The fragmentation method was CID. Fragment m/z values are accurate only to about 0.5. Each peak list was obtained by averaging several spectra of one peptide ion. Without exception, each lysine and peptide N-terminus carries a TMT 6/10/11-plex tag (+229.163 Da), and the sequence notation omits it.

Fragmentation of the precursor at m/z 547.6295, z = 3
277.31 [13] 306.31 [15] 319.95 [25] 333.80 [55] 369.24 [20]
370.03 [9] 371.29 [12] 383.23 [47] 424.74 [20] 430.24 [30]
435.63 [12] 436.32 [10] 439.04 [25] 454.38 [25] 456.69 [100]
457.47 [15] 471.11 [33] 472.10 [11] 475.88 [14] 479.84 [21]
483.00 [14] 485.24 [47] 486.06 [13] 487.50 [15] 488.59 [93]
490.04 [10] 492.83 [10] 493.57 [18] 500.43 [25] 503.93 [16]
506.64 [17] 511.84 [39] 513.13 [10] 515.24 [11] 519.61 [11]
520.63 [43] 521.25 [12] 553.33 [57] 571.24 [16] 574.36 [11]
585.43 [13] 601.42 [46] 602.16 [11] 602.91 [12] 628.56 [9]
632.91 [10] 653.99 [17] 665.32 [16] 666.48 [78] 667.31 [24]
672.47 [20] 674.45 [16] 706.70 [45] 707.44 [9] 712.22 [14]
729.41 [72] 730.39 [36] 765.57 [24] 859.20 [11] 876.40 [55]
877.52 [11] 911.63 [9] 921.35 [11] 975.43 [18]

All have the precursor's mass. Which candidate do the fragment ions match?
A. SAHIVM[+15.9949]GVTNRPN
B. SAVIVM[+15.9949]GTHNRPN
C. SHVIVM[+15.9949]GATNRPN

C, that is, SHVIVM[+15.9949]GATNRPN.

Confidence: very high
Assigned peaks: 277.31 b3++, 333.80 b4++, 369.24 y3-NH3, 383.23 b5++, 436.32 b2-H2O, 439.04 y8++, 454.38 b2, 456.69 b6++, 485.24 b7++, 488.59 y9++, 500.43 y4, 511.84 b8-H2O++, 520.63 b8++, 553.33 b3, 601.42 y5, 628.56 b10++, 666.48 b4, 667.31 b4 M+1, 672.47 y6, 706.70 b11++, 729.41 y7, 730.39 y7 M+1, 765.57 b5, 876.40 y8, 877.52 y8 M+1